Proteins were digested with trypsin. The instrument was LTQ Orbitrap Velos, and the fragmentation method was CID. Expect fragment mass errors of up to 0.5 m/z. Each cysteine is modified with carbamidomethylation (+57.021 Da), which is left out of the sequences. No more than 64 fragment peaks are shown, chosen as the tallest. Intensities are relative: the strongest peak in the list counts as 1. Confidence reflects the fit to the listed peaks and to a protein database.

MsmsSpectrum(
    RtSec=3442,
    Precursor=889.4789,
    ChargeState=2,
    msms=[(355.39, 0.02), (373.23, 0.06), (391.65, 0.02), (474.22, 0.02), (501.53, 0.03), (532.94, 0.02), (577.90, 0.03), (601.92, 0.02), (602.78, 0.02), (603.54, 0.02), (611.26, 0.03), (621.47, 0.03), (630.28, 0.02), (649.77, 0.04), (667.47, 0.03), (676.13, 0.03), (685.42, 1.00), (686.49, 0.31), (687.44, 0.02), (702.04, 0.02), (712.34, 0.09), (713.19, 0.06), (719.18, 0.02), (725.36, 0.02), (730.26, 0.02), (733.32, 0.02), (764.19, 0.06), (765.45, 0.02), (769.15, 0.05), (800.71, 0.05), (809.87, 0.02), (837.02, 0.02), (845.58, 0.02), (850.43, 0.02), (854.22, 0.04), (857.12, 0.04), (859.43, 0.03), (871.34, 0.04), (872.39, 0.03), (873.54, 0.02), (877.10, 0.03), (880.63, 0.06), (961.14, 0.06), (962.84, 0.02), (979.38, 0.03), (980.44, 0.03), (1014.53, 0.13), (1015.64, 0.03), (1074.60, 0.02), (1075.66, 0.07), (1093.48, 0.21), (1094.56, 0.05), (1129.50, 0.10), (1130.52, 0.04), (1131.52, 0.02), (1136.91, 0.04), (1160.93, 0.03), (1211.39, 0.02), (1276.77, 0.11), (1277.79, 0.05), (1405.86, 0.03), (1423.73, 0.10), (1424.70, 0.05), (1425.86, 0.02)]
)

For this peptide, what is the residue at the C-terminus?
Residue: arginine (R).

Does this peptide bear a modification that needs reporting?
Negative.

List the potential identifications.
AGLIFFDLTDPSKPTR (secure)

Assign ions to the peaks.
373.23 = y3+, 685.42 = y6+, 1014.53 = y9+, 1129.50 = y10+, 1276.77 = y11+, 1423.73 = y12+, 712.34 = y12++, 769.15 = y13++, 1093.48 = b10+, 667.47 = y6-H2O+, 859.43 = b8-H2O+, 1075.66 = b10-H2O+, 621.47 = a6+, 880.63 = p-H2O++, 686.49 = y6+ isotope, 1015.64 = y9+ isotope, 1094.56 = b10+ isotope, 1130.52 = y10+ isotope, 1424.70 = y12+ isotope

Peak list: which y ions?
y3, y6, y9, y10, y11, y12 and y13.

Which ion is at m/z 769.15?
m/z 769.15, ion y13++, the last 13 residues (IFFDLTDPSKPTR), charge 2+.

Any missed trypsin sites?
It has none.